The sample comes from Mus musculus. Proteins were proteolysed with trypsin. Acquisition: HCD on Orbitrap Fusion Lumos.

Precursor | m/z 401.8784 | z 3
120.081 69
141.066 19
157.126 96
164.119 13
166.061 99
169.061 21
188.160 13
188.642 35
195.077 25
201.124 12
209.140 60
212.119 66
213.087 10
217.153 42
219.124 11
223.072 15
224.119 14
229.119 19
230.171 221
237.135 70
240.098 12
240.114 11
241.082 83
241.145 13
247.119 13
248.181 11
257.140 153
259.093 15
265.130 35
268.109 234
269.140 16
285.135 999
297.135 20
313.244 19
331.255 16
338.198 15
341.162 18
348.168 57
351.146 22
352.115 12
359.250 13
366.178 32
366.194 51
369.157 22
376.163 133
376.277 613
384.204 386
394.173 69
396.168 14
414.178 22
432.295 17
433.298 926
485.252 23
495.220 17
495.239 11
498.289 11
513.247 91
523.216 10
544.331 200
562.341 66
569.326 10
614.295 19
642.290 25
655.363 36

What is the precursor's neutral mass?
The value is 1202.613 Da, the product of (m/z − 1.00728) and 3.

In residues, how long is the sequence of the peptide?
Its length is 8 residues.

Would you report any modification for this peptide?
Yes, the peptide is modified: a TMT 6/10/11-plex tag on K8.

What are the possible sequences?
  FHVEEEGK(+229.16) (99%)

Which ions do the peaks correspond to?
285.14 is b2; 433.30 is y2; 376.28 is y1; 384.20 is b3; 230.17 is tag ion; 544.33 is y3-H2O; 257.14 is a2; 513.25 is b4; 241.08 is int EE-H2O; 237.14 is int HV; 120.08 is F immonium; 562.34 is y3; 209.14 is int HV-CO; 348.17 is int HVE-H2O; 366.19 is b3-H2O; 217.15 is y2 2+; 188.64 is y1 2+; 366.18 is int HVE; 642.29 is b5; 485.25 is a4; 229.12 is int VE; 614.30 is a5; 495.22 is int HVEE; 259.09 is int EE; 359.25 is y1-NH3; 201.12 is int VE-CO; 495.24 is b4-H2O

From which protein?
Phosphoglycerate kinase 1 (Pgk1, P09411), residues 124 to 131; the same sequence is also encoded elsewhere (other genes: 1).

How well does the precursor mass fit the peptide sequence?
We calculate m/z 401.8784, so the error is -0.1 ppm.